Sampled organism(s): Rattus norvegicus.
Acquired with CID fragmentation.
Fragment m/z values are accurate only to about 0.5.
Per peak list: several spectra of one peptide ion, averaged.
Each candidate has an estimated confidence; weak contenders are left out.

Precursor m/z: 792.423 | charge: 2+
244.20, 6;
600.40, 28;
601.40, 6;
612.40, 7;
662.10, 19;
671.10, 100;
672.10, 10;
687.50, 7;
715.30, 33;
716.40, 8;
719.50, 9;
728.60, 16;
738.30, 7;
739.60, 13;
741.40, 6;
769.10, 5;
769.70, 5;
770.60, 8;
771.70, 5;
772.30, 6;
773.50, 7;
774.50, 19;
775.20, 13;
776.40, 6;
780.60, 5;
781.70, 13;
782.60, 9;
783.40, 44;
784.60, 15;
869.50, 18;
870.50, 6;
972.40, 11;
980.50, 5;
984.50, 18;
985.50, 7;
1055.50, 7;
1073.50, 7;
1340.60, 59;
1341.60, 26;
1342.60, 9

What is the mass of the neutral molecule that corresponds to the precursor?
1582.831 Da [(m/z − 1.00728) × 2].

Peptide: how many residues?
It contains 14 residues.

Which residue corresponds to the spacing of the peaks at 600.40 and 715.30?
Difference 114.90, in line with aspartate (D) (residue mass 115.03).

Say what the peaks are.
  244.20 y2+ +PK
  612.40 y6+
  741.40 y7+ +E
  869.50 y8+ +K
  984.50 y9+ +D
  600.40 b5+
  715.30 b6+ +D
  972.40 b8+ +KE
  1073.50 b9+ +T
  1340.60 b12+ +PAV
  671.10 b12++
  719.50 b13++ +P
  1055.50 b9-H2O+
  783.40 precursor-H2O++
  601.40 b5+ iso1
  716.40 b6+ iso1
  870.50 y8+ iso1
  985.50 y9+ iso1
  1341.60 b12+ iso1

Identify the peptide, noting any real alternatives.
1) AREKDDKETPAVPK, probability 99%